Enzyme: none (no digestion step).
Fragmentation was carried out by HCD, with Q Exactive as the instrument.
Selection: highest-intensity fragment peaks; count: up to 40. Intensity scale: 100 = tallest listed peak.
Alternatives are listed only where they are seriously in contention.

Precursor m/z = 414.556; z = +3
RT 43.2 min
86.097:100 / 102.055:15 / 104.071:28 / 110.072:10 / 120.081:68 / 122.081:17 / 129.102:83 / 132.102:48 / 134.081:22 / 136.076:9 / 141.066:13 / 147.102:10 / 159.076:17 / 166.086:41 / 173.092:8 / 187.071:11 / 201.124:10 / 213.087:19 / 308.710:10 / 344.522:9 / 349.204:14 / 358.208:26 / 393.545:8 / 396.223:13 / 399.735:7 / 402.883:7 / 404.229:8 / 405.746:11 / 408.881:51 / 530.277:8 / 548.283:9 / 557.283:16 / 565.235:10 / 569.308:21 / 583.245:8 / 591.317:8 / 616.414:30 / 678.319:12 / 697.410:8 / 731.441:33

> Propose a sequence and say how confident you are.
KEDATKGKFAF, 0.99

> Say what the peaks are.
[(102.055, "immonium E"), (120.081, "immonium F"), (166.086, "y1"), (349.204, "y6²⁺"), (358.208, "ATKG internal"), (399.735, "y7²⁺"), (404.229, "GKFA internal"), (408.881, "precursor-NH3³⁺"), (530.277, "b10-NH3²⁺"), (548.283, "y10-H2O²⁺"), (557.283, "y10²⁺"), (569.308, "y5"), (697.410, "y6")]

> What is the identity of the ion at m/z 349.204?
That peak, m/z 349.204, is y6²⁺: the last 6 residues (KGKFAF), charge 2+.